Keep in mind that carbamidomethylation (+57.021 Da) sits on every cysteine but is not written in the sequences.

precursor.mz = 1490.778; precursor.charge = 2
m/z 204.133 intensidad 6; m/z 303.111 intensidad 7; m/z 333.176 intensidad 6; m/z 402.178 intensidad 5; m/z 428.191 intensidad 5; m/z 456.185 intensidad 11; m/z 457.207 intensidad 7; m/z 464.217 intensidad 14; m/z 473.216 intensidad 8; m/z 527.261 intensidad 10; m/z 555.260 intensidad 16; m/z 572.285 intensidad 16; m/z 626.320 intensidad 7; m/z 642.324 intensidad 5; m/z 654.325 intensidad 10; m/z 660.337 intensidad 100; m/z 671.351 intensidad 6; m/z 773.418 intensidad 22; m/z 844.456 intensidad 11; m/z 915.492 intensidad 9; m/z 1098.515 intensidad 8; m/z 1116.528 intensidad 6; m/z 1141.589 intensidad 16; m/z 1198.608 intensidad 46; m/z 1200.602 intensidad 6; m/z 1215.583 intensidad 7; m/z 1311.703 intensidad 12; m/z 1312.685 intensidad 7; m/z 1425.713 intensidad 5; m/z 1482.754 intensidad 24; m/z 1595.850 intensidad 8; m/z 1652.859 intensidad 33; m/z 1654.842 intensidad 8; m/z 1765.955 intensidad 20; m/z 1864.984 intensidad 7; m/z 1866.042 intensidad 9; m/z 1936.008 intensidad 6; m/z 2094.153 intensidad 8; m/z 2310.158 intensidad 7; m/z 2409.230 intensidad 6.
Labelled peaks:
ion	m/z
y2	204.13
b3	303.11
y3	333.18
b4	402.18
b5-NH3	456.19
internal PVME	457.21
y4	464.22
b5	473.22
b6-NH3	555.26
b6	572.29
y6-H2O	642.32
b7-NH3	654.33
y6	660.34
b7	671.35
y7	773.42
y8	844.46
y9	915.49
b12-H2O	1098.52
b12	1116.53
y11	1141.59
y12	1198.61
b13	1215.58
y13	1311.70
y15	1482.75
y16	1595.85
y17	1652.86
y18	1765.96
y25	2409.23
Top candidate: GNMVAVVTDGTAVLGLGNIGPEAALPVMEGK
Estimated confidence: firm, 99%
Matched intensity: 84%
Cleavages seen: 20 of 30
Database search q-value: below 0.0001
Protein's organism: Bacillus atrophaeus
Stretches of unproven order: G1-M3, T8-A12, G17-N18, P21-E22, P26-V27, G30-K31

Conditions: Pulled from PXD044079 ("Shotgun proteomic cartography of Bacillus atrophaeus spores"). organism=Bacillus atrophaeus ATCC 9372. The sample: strain: ATCC 9372; material: spores; extract: SDS-PAGE single band, trypsin digest. The digest was prepared with trypsin. The experiment used Q Exactive HF as its mass spectrometer.